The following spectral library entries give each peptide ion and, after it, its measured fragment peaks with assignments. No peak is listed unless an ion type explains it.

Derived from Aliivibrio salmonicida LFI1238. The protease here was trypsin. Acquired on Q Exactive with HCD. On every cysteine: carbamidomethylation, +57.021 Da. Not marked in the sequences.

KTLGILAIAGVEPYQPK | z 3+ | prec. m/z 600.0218
129.102	30	y1-H2O
136.076	100	Imm-Y
147.113	12	y1
157.134	7	int. LA-CO
185.129	10	int. LA
226.155	7	y2-H2O
228.135	7	int. AGV
233.128	11	int. PY-CO
244.166	41	y2
261.123	14	int. PY
292.129	24	int. YQ
316.674	13	y5^2
354.214	9	y3-H2O
355.197	12	y3-NH3
355.233	7	int. GILA
389.182	38	int. PYQ
513.340	12	b5
535.288	7	y4
626.423	12	b6
632.340	60	y5
697.461	45	b7
743.372	13	y6-H2O
761.383	15	y6
810.545	17	b8
917.473	22	y8
938.603	20	b10
988.509	14	y9
Estimated confidence: very strong

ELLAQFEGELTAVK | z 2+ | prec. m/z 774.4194
120.081	18	Imm-F
129.102	17	y1-H2O
130.086	10	y1-NH3
147.113	20	y1
157.133	11	int. LA-CO
185.128	15	int. LA
199.180	8	int. LL-CO
200.103	15	int. AQ
215.139	92	a2
225.123	18	b2-H2O
227.175	7	int. LL
243.134	100	b2
246.181	10	y2
313.187	21	int. LAQ
317.218	13	y3
338.207	38	b3-H2O
356.218	23	b3
409.244	10	b4-H2O
418.266	19	y4
531.350	12	y5
552.290	10	y10-H2O^2
717.414	26	y7
846.456	23	y8
993.525	34	y9
1104.559	13	y10-NH3
1121.584	12	y10
1192.619	17	y11
Estimated confidence: very strong

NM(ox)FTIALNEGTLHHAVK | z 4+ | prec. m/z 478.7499
147.113	71	y1
157.133	37	int. IA-CO
185.128	17	int. IA
200.139	62	int. LN-CO
209.103	25	int. HA
216.098	27	int. NE-CO
226.082	22	int. NE-H2O
228.134	31	int. LN
244.093	32	int. NE
246.181	34	y2
262.085	100	b2
275.125	22	int. HH
308.171	17	int. HAV
317.218	25	y3
409.154	32	b3
431.748	39	y8^2
454.277	49	y4
487.265	26	y9-H2O^2
492.191	78	b4-H2O
496.269	14	y9^2
510.202	53	b4
544.778	29	y10-NH3^2
553.291	47	y10^2
591.336	43	y5
605.275	37	b5-H2O
609.833	17	y11^2
630.323	16	b6-CH4SO
676.310	16	b6-H2O
694.322	20	b6
704.422	17	y6
862.488	36	y8
Estimated confidence: very strong

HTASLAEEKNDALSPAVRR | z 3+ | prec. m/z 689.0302
175.119	34	y1
211.119	12	a2
221.103	12	b2-H2O
239.113	69	b2
299.692	9	y5^2
435.269	36	y8^2
581.352	8	y5-NH3
598.377	10	y5
613.852	13	y11^2
678.373	12	y12^2
683.026	100	p-H2O^3
685.409	7	y6
742.894	7	y13^2
778.412	20	y14^2
834.955	10	y15^2
869.531	17	y8
878.470	25	y16^2
905.479	8	y17-NH3^2
913.989	80	y17^2
956.006	10	y18-NH3^2
964.512	58	y18^2
Estimated confidence: very strong